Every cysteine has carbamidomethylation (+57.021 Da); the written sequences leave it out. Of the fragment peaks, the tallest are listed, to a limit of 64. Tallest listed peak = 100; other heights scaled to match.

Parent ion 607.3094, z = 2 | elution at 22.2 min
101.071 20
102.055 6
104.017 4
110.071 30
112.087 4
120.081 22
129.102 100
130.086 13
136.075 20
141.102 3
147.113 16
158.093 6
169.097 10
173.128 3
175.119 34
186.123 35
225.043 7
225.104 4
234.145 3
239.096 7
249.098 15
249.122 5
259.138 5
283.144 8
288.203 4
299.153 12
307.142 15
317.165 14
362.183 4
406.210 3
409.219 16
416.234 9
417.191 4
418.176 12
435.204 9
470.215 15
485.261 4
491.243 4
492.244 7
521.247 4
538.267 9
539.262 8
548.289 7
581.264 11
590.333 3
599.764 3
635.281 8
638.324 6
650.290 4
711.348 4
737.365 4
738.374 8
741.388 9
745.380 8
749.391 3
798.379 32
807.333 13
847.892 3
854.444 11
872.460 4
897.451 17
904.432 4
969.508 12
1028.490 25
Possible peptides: {"GKMVSYIQCK": 0.99}
Mods: only the fixed ones
Calculated mass: 1212.5995 Da
Bonds covered: 8 of 9
Source protein: Ubiquitin carboxyl-terminal hydrolase 7 (USP7, Q93009)
Location: 326-335
Species: Homo sapiens
Stretches of unproven order: G1-K2
Interpreted peaks: y1 147.113, y2 307.142, y3 435.204, y4 548.289, y5 711.348, y6 798.379, y7 897.451, y8 1028.490, b2 186.123, b3 317.165, b4 416.234, y1-H2O 129.102, y1-NH3 130.086, y3-H2O 417.191, y3-NH3 418.176, b2-NH3 169.097, b3-H2O 299.153, b5-H2O 485.261, internal SYIQ 492.244, immonium Q 101.071, immonium Y 136.075

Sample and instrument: The sample analysed here came from Homo sapiens. Digestion protease: trypsin. Tandem mass spectra were obtained by HCD.